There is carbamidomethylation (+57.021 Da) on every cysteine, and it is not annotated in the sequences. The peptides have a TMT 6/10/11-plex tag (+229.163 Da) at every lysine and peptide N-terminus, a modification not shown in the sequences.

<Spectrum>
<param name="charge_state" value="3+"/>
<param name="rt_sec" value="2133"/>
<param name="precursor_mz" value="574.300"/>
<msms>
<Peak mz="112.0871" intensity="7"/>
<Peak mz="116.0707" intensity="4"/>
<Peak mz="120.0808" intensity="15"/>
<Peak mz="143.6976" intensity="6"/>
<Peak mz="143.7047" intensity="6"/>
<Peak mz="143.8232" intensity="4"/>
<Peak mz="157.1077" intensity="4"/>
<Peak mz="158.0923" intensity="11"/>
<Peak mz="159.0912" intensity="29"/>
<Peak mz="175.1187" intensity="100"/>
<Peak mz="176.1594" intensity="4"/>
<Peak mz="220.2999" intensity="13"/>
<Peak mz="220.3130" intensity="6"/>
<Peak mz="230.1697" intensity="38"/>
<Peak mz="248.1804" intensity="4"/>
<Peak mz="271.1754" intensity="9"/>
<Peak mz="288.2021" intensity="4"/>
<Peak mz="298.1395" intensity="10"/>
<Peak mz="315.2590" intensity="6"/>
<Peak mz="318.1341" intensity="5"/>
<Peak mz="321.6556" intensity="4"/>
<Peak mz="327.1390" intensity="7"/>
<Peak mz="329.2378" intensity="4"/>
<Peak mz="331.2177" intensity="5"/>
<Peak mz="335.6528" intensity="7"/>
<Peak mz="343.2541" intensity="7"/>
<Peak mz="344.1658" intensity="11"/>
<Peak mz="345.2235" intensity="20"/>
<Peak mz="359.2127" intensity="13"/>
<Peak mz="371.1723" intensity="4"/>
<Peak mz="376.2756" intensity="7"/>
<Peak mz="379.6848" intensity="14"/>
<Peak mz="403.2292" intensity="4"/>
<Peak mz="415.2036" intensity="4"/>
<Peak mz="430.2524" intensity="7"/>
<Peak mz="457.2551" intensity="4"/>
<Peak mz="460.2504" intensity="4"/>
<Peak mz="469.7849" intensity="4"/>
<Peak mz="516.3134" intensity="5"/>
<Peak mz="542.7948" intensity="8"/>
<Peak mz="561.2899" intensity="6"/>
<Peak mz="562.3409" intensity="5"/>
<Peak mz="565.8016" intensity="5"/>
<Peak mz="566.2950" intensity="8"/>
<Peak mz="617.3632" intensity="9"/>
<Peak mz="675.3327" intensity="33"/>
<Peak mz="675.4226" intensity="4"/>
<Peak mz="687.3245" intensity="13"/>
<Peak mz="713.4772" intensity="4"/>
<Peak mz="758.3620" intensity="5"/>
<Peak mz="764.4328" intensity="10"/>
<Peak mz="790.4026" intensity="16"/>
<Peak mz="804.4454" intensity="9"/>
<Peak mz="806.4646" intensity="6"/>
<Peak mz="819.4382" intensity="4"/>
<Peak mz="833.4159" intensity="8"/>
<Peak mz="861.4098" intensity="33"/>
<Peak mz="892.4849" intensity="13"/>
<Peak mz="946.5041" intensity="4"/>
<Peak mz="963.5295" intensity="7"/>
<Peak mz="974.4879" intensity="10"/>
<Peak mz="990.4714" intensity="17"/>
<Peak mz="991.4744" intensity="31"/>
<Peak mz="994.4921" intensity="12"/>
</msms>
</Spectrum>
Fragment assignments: 175.1187 = y1, 403.2292 = y3, 516.3134 = y4, 617.3632 = y5, 764.4328 = y6, 892.4849 = y8, 963.5295 = y9, 687.3245 = b4, 758.3620 = b5, 157.1077 = y1-H2O, 158.0923 = y1-NH3, 946.5041 = y9-NH3, 565.8016 = y11-H2O 2+, 566.2950 = y11-NH3 2+, 112.0871 = imm. R-NH3, 120.0808 = imm. F, 230.1697 = intact tag
Possible peptides:
1) DNNNAAGAFTIIDR - 99%
Mods: only the fixed ones
Formula: C70[13C]4H118N21[15N]O25
Intensity explained: 37%
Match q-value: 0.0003
Protein match: Calcium-binding protein (DQK91_13615, A0A6P1ZFR4)
Likely co-fragmented peptide: EAMNWLR (2+, m/z 574.81): 288.2021 = y2, 430.2524 = b2, 561.2899 = b3, 675.3327 = b4, 790.4026 = y6, 861.4098 = b5

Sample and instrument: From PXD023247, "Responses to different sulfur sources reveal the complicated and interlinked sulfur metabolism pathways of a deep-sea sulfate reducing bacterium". The sample is from Oceanidesulfovibrio marinus. Conditions of this sample: run type: fraction series; strain: CS1; material: cells. Cleavage enzyme: trypsin. Fragmentation by HCD; spectra measured on Q Exactive Plus.